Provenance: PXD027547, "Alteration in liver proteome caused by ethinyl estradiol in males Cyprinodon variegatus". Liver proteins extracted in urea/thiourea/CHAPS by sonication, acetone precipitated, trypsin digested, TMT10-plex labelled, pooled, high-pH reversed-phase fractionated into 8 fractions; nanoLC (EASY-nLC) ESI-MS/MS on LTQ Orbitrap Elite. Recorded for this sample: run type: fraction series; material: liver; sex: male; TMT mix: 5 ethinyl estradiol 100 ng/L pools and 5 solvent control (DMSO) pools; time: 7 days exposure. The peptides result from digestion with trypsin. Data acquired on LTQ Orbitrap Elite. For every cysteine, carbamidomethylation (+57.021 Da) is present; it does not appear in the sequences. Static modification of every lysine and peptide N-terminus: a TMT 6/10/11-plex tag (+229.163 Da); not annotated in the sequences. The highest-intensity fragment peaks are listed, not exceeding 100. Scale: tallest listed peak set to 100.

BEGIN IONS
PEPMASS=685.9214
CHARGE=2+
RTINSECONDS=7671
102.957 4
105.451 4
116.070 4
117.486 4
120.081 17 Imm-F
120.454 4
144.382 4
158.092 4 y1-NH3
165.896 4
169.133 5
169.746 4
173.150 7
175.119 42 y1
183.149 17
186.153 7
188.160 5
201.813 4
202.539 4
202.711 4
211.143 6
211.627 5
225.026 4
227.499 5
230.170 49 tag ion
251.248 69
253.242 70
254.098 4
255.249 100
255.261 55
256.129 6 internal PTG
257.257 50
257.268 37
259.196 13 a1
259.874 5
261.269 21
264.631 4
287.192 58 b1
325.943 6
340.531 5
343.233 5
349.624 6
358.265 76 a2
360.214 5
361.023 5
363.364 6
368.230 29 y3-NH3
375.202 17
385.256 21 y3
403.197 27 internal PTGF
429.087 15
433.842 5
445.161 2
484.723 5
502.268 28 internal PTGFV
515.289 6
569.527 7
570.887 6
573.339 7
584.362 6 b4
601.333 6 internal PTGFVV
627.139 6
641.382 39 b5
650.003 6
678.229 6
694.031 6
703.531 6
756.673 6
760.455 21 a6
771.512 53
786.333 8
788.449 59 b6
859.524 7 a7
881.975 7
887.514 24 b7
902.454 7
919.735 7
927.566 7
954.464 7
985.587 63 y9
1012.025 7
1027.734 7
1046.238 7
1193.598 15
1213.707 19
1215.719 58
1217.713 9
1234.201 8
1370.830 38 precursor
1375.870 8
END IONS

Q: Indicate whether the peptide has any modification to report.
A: No, none.

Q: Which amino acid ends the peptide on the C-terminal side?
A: Arginine, i.e. R.

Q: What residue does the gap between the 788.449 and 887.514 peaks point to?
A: The gap is 99.065, which matches valine (V), residue mass 99.068.

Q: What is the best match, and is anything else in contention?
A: GVPTGFVVPIR
Match confidence: 99%

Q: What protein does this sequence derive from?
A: C-1-tetrahydrofolate synthase, cytoplasmic (A0A3Q2CY29), residues 878 to 888 (not unique: other genes encoding it, 1).

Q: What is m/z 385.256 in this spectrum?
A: The peak at m/z 385.256 is the ion y3, which here means the last 3 residues (PIR), charge 1+.